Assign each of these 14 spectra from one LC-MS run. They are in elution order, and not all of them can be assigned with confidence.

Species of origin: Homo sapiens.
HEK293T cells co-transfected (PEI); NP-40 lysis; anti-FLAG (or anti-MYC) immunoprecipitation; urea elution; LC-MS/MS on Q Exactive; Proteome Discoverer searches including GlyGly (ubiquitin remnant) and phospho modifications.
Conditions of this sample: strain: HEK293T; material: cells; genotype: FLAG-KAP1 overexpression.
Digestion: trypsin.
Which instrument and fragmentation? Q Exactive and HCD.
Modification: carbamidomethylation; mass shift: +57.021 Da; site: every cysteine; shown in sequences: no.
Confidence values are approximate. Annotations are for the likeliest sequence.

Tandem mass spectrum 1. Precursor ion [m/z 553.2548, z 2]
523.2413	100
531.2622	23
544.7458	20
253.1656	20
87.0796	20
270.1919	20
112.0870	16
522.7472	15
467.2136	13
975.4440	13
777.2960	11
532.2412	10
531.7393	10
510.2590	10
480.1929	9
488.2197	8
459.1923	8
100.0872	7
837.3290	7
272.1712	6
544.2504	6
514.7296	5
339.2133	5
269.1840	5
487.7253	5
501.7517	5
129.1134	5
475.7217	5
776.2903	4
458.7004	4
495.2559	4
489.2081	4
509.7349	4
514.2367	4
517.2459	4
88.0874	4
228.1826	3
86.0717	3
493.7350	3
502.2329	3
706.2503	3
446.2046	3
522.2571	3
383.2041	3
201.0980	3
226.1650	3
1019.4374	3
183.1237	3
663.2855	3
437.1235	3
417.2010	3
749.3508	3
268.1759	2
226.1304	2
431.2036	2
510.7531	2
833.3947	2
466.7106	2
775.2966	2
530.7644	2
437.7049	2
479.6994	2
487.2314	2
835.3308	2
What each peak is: none made
Assignment: unassigned

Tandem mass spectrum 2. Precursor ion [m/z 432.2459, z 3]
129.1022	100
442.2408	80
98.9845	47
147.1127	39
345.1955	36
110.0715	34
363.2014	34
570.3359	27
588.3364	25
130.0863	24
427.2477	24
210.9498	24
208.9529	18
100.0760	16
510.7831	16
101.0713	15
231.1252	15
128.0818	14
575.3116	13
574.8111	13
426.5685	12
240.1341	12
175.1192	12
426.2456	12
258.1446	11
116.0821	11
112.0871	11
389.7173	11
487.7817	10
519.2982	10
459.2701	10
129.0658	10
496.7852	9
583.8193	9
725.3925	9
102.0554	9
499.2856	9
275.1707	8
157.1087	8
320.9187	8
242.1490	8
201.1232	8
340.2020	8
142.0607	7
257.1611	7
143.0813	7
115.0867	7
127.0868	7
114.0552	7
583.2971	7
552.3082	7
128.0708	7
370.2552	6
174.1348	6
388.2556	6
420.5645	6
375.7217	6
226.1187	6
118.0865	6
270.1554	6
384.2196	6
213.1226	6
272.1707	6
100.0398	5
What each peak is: 101.0713: imm. Q, 110.0715: imm. H, 112.0871: imm. R-NH3, 127.0868: b2-NH3(2+), 129.1022: y1-H2O, 130.0863: y1-NH3, 147.1127: y1, 242.1490: LQ internal, 257.1611: y2-H2O, 258.1446: y2-NH3, 275.1707: y2, 345.1955: b6-H2O(2+), 363.2014: y6(2+), 388.2556: y3, 389.7173: b7(2+), 426.2456: precursor-H2O(3+), 426.5685: precursor-NH3(3+), 427.2477: y7(2+), 442.2408: b4, 499.2856: y4-H2O, 510.7831: b9(2+), 570.3359: b5, 574.8111: b10(2+), 575.3116: b10(2+) 13C, 588.3364: y5, 725.3925: y6
Assignment: RLGDKHAT[Formyl]LQK
Confidence: high, 90%

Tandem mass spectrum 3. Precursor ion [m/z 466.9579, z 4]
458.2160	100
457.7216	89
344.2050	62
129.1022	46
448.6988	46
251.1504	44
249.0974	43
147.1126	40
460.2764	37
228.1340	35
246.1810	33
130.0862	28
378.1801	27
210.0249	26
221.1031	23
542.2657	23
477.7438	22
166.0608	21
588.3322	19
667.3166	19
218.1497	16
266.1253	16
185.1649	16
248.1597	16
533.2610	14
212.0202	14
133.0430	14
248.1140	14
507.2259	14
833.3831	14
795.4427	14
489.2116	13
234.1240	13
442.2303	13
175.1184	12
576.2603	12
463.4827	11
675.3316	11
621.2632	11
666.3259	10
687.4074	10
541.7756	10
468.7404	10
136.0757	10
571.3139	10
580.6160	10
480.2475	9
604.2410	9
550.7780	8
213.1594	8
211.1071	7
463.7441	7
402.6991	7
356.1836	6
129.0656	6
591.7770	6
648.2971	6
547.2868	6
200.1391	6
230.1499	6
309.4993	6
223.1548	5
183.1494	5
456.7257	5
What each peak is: 129.1022: y1-H2O, 130.0862: y1-NH3, 133.0430: imm. C(cam), 136.0757: imm. Y, 147.1126: y1, 200.1391: y2-H2O, 218.1497: y2, 223.1548: a2, 251.1504: b2, 378.1801: y3, 468.7404: b8-H2O(2+), 477.7438: b8(2+), 489.2116: y4-H2O, 507.2259: y4, 533.2610: b9-H2O(2+), 542.2657: b9(2+), 604.2410: y5-NH3, 621.2632: y5
Assignment: IHTGERPYECNECAK picked at isotope +1
Confidence: very high, 99%

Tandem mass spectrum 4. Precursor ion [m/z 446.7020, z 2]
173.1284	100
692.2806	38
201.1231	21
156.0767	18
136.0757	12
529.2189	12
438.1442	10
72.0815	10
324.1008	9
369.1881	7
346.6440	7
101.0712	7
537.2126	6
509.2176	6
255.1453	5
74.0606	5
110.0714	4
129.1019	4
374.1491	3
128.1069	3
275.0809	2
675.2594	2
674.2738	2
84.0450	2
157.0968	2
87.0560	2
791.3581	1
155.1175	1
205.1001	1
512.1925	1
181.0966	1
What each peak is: 72.0815: imm. V, 74.0606: a1, 87.0560: imm. N, 110.0714: imm. H, 136.0757: imm. Y, 156.0767: y1, 173.1284: a2, 201.1231: b2, 255.1453: y2, 275.0809: CN internal, 324.1008: YC internal, 346.6440: y5(2+), 369.1881: y3, 374.1491: CNV internal, 438.1442: YCN internal, 512.1925: y4-NH3, 529.2189: y4, 537.2126: VYCN internal, 675.2594: y5-NH3, 692.2806: y5, 791.3581: y6
Assignment: TVYCNVH
Confidence: very high, 99%

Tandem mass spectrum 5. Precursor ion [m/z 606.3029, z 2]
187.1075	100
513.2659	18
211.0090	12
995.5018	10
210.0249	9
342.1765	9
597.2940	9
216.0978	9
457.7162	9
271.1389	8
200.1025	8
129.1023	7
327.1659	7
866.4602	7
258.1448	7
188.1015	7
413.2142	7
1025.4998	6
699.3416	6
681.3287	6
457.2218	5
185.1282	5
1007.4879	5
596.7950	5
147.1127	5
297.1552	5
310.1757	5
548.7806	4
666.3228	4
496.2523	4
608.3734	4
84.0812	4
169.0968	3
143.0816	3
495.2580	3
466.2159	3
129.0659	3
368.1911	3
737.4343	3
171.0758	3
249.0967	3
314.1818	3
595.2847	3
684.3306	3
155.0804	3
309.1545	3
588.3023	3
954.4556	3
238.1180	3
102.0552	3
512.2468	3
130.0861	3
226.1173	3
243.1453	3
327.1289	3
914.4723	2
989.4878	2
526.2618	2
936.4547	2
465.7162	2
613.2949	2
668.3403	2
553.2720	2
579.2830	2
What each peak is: 129.0659: b2, 143.0816: AA internal, 155.0804: PG internal, 169.0968: y2-H2O, 187.1075: y2, 200.1025: b3, 226.1173: QP internal, 243.1453: a4, 258.1448: y3, 271.1389: b4, 314.1818: a5, 327.1659: PGTA internal, 342.1765: b5, 413.2142: b6, 495.2580: y6-H2O, 496.2523: b7-H2O, 513.2659: y6, 553.2720: b8-H2O, 597.2940: precursor-H2O(2+), 681.3287: b9-H2O, 699.3416: b9, 936.4547: b12-H2O, 954.4556: b12, 1007.4879: b13-H2O, 1025.4998: b13
Assignment: GAAAAATGQPGTAPA
Confidence: very high, 99%

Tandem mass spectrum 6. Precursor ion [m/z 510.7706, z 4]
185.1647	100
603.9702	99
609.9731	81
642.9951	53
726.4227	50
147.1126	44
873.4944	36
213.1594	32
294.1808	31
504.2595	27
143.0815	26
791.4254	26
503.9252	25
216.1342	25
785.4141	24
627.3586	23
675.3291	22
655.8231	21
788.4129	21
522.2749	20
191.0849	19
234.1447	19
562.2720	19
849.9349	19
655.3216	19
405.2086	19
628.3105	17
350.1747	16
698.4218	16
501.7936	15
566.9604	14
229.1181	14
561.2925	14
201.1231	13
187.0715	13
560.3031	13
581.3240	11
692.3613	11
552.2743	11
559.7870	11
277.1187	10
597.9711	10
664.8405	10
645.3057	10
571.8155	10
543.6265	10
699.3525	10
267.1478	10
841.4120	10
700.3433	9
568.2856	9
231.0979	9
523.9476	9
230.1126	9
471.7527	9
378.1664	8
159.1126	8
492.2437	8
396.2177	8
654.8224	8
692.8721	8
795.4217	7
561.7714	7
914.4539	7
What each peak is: 147.1126: y1, 185.1647: a2, 213.1594: b2, 523.9476: y14(3+), 559.7870: y10(2+), 560.3031: y5, 566.9604: y15(3+), 609.9731: y16(3+), 628.3105: y11(2+), 642.9951: y17(3+), 675.3291: y6, 692.3613: y12(2+), 785.4141: y14(2+), 788.4129: y7, 849.9349: y15(2+), 914.4539: y16(2+)
Assignment: LVEESVKHSDKLN[Deamidated]GNLEK
Confidence: high, 85%
Other candidates: LVEESVKHSDKLNGN[Deamidated]LEK (very low, 10%)
The site of the modification is ambiguous.

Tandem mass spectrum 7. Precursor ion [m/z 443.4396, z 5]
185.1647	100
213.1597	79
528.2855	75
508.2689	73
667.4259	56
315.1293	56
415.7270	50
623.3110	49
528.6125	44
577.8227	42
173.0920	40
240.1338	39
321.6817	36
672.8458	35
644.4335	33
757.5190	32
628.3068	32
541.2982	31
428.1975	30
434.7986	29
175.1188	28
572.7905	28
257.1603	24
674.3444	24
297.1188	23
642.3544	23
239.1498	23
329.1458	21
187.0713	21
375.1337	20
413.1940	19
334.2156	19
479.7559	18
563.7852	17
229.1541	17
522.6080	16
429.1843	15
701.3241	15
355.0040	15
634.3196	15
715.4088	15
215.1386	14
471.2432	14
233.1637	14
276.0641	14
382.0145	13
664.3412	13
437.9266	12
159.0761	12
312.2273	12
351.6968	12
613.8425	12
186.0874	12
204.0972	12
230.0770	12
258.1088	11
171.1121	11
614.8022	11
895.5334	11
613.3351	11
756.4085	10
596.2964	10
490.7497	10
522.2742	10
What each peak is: 175.1188: y1, 185.1647: a2, 213.1597: b2, 312.2273: b3, 315.1293: DAQ internal, 329.1458: VND internal, 351.6968: y5(2+), 415.7270: y6(2+), 471.2432: y7-NH3(2+), 479.7559: y7(2+), 508.2689: y8(2+), 541.2982: b5, 563.7852: y9-H2O(2+), 572.7905: y9(2+), 614.8022: y10-NH3(2+), 623.3110: y10(2+), 634.3196: y16(3+), 672.8458: y11(2+)
Assignment: VLVNDAQKVTEGQQERLER picked at isotope +1
Confidence: very high, 98%

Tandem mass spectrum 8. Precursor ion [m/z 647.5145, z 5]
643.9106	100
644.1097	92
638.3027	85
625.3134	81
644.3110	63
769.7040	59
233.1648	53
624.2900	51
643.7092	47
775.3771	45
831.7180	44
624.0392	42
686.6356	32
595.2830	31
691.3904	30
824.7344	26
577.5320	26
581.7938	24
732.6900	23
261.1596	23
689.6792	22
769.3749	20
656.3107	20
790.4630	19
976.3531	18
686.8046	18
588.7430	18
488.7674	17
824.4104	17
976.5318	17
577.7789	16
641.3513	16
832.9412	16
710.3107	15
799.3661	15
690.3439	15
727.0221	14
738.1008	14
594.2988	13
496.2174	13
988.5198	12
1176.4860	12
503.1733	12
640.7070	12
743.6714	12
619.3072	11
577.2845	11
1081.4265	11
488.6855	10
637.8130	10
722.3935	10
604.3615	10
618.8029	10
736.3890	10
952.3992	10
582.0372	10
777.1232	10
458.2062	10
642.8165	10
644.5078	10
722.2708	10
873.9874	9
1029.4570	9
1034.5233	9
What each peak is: 458.2062: y11(3+), 488.6855: y7(2+), 496.2174: b5-NH3, 588.7430: y9(2+), 594.2988: b6-H2O, 595.2830: b6-NH3, 643.7092: precursor-H2O(5+), 643.9106: precursor-NH3(5+), 644.1097: precursor-NH3(5+) 13C, 644.3110: precursor-NH3(5+) 13C2, 644.5078: precursor-NH3(5+) 13C3, 686.6356: y17(3+), 686.8046: y11(2+), 710.3107: y18(3+), 722.3935: b7-H2O, 799.3661: y21(3+), 831.7180: y22(3+), 976.3531: y7, 988.5198: b10-NH3, 1029.4570: y17(2+), 1176.4860: y9
Assignment: QGVNNVKPPAVAPEKDESPVSICEDHEMR picked at isotope +1
Confidence: high, 90%

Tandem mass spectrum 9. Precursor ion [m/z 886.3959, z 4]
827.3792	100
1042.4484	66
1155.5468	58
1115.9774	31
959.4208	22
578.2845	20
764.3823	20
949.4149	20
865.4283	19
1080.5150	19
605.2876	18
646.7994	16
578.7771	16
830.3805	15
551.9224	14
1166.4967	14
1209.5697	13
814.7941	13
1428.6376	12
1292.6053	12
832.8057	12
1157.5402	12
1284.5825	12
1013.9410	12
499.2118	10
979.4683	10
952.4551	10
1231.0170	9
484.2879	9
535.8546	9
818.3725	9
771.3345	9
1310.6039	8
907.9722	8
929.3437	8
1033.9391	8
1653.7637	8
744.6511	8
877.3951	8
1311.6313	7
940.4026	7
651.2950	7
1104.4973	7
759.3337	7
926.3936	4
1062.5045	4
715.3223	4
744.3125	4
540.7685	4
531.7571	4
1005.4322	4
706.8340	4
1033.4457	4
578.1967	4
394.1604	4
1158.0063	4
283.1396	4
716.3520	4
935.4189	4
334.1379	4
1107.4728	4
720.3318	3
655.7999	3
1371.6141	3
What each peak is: 283.1396: PQG internal, 334.1379: FGE internal, 394.1604: b3, 484.2879: y4, 499.2118: PQGSE internal, 531.7571: b9-H2O(2+), 540.7685: b9(2+), 551.9224: y15(3+), 578.2845: y10(2+), 605.2876: b10(2+), 646.7994: b11-H2O(2+), 651.2950: b5, 655.7999: b11(2+), 720.3318: b12-H2O(2+), 744.3125: y20(3+), 744.6511: y20(3+) 13C, 759.3337: y6, 764.3823: b6, 818.3725: y15-H2O(2+), 827.3792: y15(2+), 830.3805: y7, 865.4283: b7, 926.3936: y25(3+), 935.4189: b8-NH3, 940.4026: y17-H2O(2+), 949.4149: y17(2+), 952.4551: b8, 959.4208: y8, 1005.4322: y18-NH3(2+), 1013.9410: y18(2+), 1033.4457: y19-H2O(2+), 1033.9391: y19-NH3(2+), 1042.4484: y19(2+), 1062.5045: b9-H2O, 1080.5150: b9, 1107.4728: y20-NH3(2+), 1115.9774: y20(2+), 1155.5468: y10, 1158.0063: y21-NH3(2+), 1166.4967: y21(2+), 1209.5697: b10, 1231.0170: y22(2+), 1284.5825: y11, 1292.6053: b11-H2O, 1310.6039: b11, 1371.6141: y12, 1428.6376: y13, 1653.7637: y15
Assignment: TEYKELTSQETFGEEDPQGSEPVEACDHISK picked at isotope +2
Confidence: very high, 99%

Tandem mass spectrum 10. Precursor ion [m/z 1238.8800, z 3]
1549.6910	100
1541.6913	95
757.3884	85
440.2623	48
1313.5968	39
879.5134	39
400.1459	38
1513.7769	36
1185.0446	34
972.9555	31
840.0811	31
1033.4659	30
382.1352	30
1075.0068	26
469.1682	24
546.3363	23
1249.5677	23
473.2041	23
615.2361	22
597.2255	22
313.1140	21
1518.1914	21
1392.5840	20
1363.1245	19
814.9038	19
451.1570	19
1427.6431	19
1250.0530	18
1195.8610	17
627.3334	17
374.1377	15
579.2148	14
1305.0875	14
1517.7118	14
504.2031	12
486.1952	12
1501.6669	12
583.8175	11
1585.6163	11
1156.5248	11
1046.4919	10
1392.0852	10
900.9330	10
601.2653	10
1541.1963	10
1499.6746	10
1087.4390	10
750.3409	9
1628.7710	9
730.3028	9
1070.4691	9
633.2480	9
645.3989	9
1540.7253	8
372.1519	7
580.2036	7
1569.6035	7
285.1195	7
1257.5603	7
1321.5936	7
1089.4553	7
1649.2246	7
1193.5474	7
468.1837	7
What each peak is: 313.1140: b4-NH3, 400.1459: b5-NH3, 440.2623: y8(2+), 486.1952: b6-H2O, 504.2031: b6, 546.3363: y5, 583.8175: y11(2+), 615.2361: b7-H2O, 627.3334: y12(2+), 633.2480: b7, 645.3989: y6, 730.3028: b8, 757.3884: y14(2+), 814.9038: y15(2+), 879.5134: y8, 900.9330: y17(2+), 972.9555: y19(2+), 1046.4919: y20(2+), 1075.0068: y21(2+), 1089.4553: b11, 1156.5248: y22(2+), 1185.0446: y23(2+), 1249.5677: y24(2+), 1305.0875: y25-NH3(2+), 1313.5968: y25(2+), 1363.1245: y26(2+), 1427.6431: y27(2+), 1513.7769: y14, 1541.6913: y29(2+)
Assignment: QGSGSSQ[Deamidated]PMEVQEGYGFGSGDDPYSSAEPHVSGVKR
Confidence: low, 50%
Other candidates: Q[Deamidated]GSGSSQPMEVQEGYGFGSGDDPYSSAEPHVSGVKR (low, 45%)
The site of the modification is ambiguous.

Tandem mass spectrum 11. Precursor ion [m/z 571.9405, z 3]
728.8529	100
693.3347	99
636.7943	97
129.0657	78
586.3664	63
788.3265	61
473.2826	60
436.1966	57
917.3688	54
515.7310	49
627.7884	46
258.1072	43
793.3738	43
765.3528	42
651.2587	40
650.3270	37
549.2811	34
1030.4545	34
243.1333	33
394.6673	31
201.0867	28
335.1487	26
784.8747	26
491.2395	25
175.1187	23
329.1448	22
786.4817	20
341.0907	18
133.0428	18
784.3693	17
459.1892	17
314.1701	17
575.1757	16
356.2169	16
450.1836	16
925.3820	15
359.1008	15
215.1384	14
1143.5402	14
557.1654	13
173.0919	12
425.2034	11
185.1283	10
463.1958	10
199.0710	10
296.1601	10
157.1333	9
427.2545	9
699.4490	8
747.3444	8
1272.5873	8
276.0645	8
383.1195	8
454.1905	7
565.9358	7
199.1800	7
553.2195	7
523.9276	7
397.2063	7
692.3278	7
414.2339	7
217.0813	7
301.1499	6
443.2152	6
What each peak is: 129.0657: b2, 133.0428: imm. C(cam), 157.1333: AL-CO internal, 173.0919: AE-CO internal, 175.1187: y1, 185.1283: AL internal, 201.0867: AE internal, 215.1384: LE-CO internal, 243.1333: LE internal, 258.1072: b3, 296.1601: EAL-H2O internal, 301.1499: a4, 314.1701: EAL internal, 329.1448: b4, 335.1487: y2, 356.2169: LEL internal, 394.6673: y6(2+), 427.2545: ALEL internal, 443.2152: EALE internal, 450.1836: y7-H2O(2+), 459.1892: y7(2+), 491.2395: y4, 515.7310: y8(2+), 565.9358: precursor-H2O(3+), 627.7884: y10-H2O(2+), 636.7943: y10(2+), 693.3347: y11(2+), 728.8529: y12(2+), 784.3693: y13-H2O(2+), 784.8747: y13-H2O(2+) 13C, 788.3265: y6, 793.3738: y13(2+), 917.3688: y7, 1030.4545: y8, 1143.5402: y9, 1272.5873: y10
Assignment: GAEALELLEHCGVCR
Confidence: very high, 99%

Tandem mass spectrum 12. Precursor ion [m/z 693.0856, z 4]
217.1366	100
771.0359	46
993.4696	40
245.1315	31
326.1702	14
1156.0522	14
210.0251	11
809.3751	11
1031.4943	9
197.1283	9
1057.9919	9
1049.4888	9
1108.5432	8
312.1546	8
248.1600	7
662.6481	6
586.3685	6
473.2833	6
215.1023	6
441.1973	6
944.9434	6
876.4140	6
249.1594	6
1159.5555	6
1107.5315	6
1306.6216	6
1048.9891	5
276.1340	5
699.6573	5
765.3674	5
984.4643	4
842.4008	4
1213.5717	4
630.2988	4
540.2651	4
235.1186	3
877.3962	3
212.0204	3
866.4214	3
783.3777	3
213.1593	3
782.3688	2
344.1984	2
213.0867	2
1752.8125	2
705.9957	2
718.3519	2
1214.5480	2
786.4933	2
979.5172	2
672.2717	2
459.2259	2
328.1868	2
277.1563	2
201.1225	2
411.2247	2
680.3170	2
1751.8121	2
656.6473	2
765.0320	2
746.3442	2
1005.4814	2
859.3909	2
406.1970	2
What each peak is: 197.1283: PV internal, 213.0867: DP internal, 213.1593: IV internal, 215.1023: VD internal, 217.1366: a2, 235.1186: PH internal, 245.1315: b2, 248.1600: y2, 276.1340: FQ internal, 312.1546: VDP internal, 326.1702: PVE internal, 328.1868: IVD internal, 344.1984: b3, 411.2247: VDPV internal, 441.1973: DPVE internal, 459.2259: b4, 630.2988: y15(3+), 662.6481: y16(3+), 680.3170: PHGEMK internal, 771.0359: y19(3+), 783.3777: y12(2+), 809.3751: y20(3+), 842.4008: y21(3+), 876.4140: y14(2+), 944.9434: y15(2+), 984.4643: y16-H2O(2+), 993.4696: y16(2+), 1031.4943: y8, 1048.9891: y17-H2O(2+), 1049.4888: y17-H2O(2+) 13C, 1057.9919: y17(2+), 1107.5315: y18(2+), 1156.0522: y19(2+), 1159.5555: y9, 1213.5717: y20(2+), 1306.6216: y10, 1751.8121: y14, 1752.8125: y14 13C
Assignment: MIVDPVEPHGEMKFQW[Oxidation]D[Dehydrated]LNAWTK
Confidence: very low, 20%
Other candidates: MIVDPVEPHGEMKFQWD[Dehydrated]LNAW[Oxidation]TK (very low, 20%); anything else (low, 60%)
The site of the modification is ambiguous.

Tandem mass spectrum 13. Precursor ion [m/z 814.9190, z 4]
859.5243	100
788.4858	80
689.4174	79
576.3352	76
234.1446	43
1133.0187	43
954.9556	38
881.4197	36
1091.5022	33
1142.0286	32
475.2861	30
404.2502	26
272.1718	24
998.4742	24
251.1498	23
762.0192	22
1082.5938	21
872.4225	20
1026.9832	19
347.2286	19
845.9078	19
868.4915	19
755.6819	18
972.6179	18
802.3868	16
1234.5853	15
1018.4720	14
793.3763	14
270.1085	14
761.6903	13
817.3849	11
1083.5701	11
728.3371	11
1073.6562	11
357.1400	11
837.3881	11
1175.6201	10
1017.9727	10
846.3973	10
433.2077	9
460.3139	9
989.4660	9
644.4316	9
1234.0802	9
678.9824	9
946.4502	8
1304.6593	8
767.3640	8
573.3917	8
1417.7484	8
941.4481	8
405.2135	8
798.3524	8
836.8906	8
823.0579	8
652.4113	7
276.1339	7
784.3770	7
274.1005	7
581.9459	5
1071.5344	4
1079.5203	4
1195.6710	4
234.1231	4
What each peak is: 234.1446: y2, 251.1498: b2, 347.2286: y3, 404.2502: y4, 475.2861: y5, 576.3352: y6, 689.4174: y7, 761.6903: b22(3+), 762.0192: b22(3+) 13C, 788.4858: y8, 793.3763: b15-H2O(2+), 798.3524: b7, 802.3868: b15(2+), 823.0579: b24(3+), 836.8906: b16-H2O(2+), 837.3881: b16-NH3(2+), 845.9078: b16(2+), 859.5243: y9, 872.4225: b17-H2O(2+), 881.4197: b17(2+), 946.4502: b18-NH3(2+), 954.9556: b18(2+), 972.6179: y10, 989.4660: b19-H2O(2+), 998.4742: b19(2+), 1017.9727: b20-H2O(2+), 1018.4720: b20-NH3(2+), 1026.9832: b20(2+), 1073.6562: y11, 1079.5203: b10, 1091.5022: b21(2+), 1133.0187: b22-H2O(2+), 1142.0286: b22(2+), 1234.0802: b24(2+), 1234.5853: b24(2+) 13C
Assignment: IHSVNSCPALSHTQASAFSGETLAVLTAGISK picked at isotope +2
Confidence: very high, 99%

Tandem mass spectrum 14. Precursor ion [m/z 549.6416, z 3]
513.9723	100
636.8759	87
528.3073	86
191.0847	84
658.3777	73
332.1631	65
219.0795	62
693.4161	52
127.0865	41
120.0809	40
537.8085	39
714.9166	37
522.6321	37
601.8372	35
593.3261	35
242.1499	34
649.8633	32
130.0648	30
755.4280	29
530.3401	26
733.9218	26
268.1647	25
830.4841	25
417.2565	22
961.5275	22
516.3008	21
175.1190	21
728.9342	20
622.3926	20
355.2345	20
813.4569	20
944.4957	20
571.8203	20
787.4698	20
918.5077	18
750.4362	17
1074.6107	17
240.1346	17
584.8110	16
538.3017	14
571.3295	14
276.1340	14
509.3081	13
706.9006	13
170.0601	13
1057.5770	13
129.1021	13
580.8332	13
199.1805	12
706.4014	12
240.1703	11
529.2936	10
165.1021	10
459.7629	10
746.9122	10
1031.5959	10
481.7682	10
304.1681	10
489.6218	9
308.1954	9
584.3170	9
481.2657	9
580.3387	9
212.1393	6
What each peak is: 175.1190: y1, 191.0847: a2, 219.0795: b2, 242.1499: LQ internal, 268.1647: b3-CH4SO, 304.1681: a3, 332.1631: b3, 355.2345: ILQ internal, 417.2565: y3, 481.2657: y7(2+), 481.7682: y7(2+) 13C, 509.3081: b5-CH4SO, 528.3073: precursor-CH4SO(3+), 529.2936: y8-NH3(2+), 530.3401: y4, 537.8085: y8(2+), 593.3261: y9-NH3(2+), 601.8372: y9(2+), 622.3926: b6-CH4SO, 649.8633: y10-NH3(2+), 658.3777: y10(2+), 706.4014: y11-NH3(2+), 706.9006: y11-NH3(2+) 13C, 714.9166: y11(2+), 750.4362: y12(2+), 813.4569: y6-NH3, 830.4841: y6, 944.4957: y7-NH3, 961.5275: y7, 1057.5770: y8-NH3, 1074.6107: y8
Assignment: M[Oxidation]AILQIMK[Carbamyl]ELNKR
Confidence: moderate, 80%
Other candidates: anything else (very low, 20%)